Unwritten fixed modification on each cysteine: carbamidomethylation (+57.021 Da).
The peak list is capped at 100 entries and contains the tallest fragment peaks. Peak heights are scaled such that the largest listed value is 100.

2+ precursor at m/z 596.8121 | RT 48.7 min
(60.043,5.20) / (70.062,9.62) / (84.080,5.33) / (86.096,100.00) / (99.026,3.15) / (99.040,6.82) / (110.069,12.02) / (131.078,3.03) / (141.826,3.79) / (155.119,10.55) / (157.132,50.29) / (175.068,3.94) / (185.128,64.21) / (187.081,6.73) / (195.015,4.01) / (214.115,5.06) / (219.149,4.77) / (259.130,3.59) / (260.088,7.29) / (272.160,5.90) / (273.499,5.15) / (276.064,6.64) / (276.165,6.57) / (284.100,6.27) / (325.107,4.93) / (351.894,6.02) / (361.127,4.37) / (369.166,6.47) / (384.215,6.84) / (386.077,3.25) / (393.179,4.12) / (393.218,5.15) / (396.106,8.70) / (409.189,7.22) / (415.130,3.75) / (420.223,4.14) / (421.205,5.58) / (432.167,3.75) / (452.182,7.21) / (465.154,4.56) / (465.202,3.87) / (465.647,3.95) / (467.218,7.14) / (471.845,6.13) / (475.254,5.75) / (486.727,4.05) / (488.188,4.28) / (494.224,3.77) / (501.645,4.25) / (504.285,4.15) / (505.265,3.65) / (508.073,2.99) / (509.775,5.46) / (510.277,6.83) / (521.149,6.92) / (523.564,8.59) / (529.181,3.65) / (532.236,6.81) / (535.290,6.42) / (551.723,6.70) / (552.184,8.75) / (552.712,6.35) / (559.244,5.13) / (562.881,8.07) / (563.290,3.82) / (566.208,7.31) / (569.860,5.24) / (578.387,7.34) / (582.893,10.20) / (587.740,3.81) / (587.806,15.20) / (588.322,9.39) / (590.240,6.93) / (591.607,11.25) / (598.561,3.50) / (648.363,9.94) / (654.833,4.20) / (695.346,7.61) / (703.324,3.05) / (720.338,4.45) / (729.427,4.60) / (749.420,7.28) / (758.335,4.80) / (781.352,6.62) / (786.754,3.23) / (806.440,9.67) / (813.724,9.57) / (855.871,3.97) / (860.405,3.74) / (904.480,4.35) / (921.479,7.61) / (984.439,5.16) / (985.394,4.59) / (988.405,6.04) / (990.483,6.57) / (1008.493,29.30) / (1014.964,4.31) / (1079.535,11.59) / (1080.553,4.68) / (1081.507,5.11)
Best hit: LASDGTLTTWK (confident, 99%)
Modifications: none
Chemical formula: C53H85N13O18
Monoisotopic mass: 1191.6136 Da
Precursor error: -3.3 ppm
Bonds covered: 7 of 10
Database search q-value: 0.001
Species: Haloferax mediterranei
Observed mass: 1191.610 Da
What each peak is: 84.080 is Imm-K-NH3, 86.096 is Imm-L/I, 157.132 is a2, 185.128 is b2, 260.088 is int. SDG, 272.160 is b3, 535.290 is y4, 587.806 is parent-H2O²⁺, 648.363 is y5, 749.420 is y6, 806.440 is y7, 990.483 is y9-H2O, 1008.493 is y9, 1079.535 is y10

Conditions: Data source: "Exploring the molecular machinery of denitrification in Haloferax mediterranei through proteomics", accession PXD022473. Species sampled: Haloferax mediterranei ATCC 33500. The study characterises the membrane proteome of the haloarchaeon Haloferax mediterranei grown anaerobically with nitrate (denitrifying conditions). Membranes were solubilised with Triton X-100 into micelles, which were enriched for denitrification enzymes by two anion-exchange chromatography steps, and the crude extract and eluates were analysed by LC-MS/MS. Sample conditions: strain: R-4 (ATCC 33500); material: membrane fraction (detergent micelles); genotype: wild type; treatment: anaerobic with 50 mM nitrate (denitrifying); time: 6 days anaerobic incubation; medium: 20% salt water with 0.5% yeast extract; extract: Triton X-100 solubilised membrane proteins; method: reversed-phase peptide LC, positive ESI QTOF, Auto MS/MS. Digestion: trypsin. Fragmentation technique: CID.